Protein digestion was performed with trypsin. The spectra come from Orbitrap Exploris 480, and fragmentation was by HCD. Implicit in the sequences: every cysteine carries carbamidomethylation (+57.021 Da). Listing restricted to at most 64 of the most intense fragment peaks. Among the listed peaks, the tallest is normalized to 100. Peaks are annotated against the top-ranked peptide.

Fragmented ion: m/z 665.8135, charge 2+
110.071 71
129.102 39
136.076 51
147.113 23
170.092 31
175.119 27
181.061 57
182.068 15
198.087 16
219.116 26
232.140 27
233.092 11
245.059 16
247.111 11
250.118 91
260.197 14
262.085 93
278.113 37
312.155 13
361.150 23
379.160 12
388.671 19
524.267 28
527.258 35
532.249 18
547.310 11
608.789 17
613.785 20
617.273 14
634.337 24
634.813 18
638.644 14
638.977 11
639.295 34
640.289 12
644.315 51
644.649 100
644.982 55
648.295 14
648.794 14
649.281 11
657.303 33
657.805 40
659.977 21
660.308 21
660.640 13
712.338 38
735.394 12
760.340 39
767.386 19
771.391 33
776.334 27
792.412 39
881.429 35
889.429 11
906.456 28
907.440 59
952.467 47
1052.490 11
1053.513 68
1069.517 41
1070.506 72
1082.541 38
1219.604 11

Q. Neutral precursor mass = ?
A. Multiplying (m/z − 1.00728) by 2 gives a neutral mass of 1329.612 Da.

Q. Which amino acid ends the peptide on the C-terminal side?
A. The residue is arginine (R).

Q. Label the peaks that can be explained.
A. 175.119 (y1 +R), 524.267 (y4 +FMA), 639.295 (y5 +D), 767.386 (y6 +K), 881.429 (y7 +N), 952.467 (y8 +A), 1053.513 (y9 +T), 527.258 (y9++), 608.789 (y10++ +Y), 278.113 (b2 +NY), 379.160 (b3 +T), 361.150 (b3-H2O), 250.118 (a2), 657.303 (prec-NH3++), 136.076 (Imm-Y), 657.805 (prec-NH3++ isotope)

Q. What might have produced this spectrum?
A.
#1 NYTANKDFMAR	very high
Another precursor seems to contribute: NM(+15.99)YNGTSGTELK, charge 2, m/z 665.80; its peaks: 147.113 (y1), 260.197 (y2), 262.085 (b2), 547.310 (y5), 634.337 (y6), 792.412 (y8), 906.456 (y9), 1069.517 (y10)